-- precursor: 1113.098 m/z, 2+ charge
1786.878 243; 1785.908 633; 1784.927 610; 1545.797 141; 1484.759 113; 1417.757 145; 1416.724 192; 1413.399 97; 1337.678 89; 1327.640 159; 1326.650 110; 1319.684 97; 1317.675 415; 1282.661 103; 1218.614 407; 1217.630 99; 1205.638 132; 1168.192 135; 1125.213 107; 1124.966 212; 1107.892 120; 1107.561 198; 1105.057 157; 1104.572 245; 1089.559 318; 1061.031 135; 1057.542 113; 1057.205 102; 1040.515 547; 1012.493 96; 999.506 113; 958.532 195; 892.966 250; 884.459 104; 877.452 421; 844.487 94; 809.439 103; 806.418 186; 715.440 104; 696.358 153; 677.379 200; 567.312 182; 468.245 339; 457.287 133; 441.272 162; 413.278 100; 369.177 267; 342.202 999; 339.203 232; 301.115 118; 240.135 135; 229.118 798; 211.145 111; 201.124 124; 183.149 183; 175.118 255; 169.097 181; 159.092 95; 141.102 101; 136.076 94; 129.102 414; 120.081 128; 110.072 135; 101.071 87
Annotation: 141.102 [PA-CO internal]; 169.097 [PA internal]; 175.118 [y1+]; 201.124 [a2+]; 229.118 [b2+]; 240.135 [PAA internal]; 339.203 [VPAA internal]; 342.202 [b3+]; 369.177 [PAAE internal]; 413.278 [a4+]; 441.272 [b4+]; 468.245 [PAAEV internal]; 567.312 [PAAEVV internal]; 715.440 [y7+]; 809.439 [b8+]; 844.487 [y8+]; 884.459 [y17-NH3++]; 892.966 [y17++]; 958.532 [y9+]; 1089.559 [y10+]; 1104.572 [precursor-NH3++]; 1218.614 [y11+]; 1317.675 [y12+]; 1545.797 [y14+]; 1784.927 [y17+]
ID: VEIVPAAEVVEMNESGLLAVR, very strong, 99%
Mods: none
Monoisotopic mass: 2224.1773 Da
Bond coverage: 12 of 20
From protein: Phosphate acyltransferase (plsX, B2UMF9)
Residues: 57-77
Taxon: Akkermansia muciniphila
Residues the ladder does not order: V1-E2, P5-A7, S15-V20

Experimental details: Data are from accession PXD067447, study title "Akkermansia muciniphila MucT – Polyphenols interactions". Taxon: Akkermansia muciniphila ATCC BAA-835. The sample: strain: MucT (ATCC BAA-835); material: cells; medium: basal medium; treatment: vehicle control; time: 12 h. Enzyme used for proteolysis: trypsin. The instrument was Orbitrap Exploris 480, and the fragmentation method was HCD.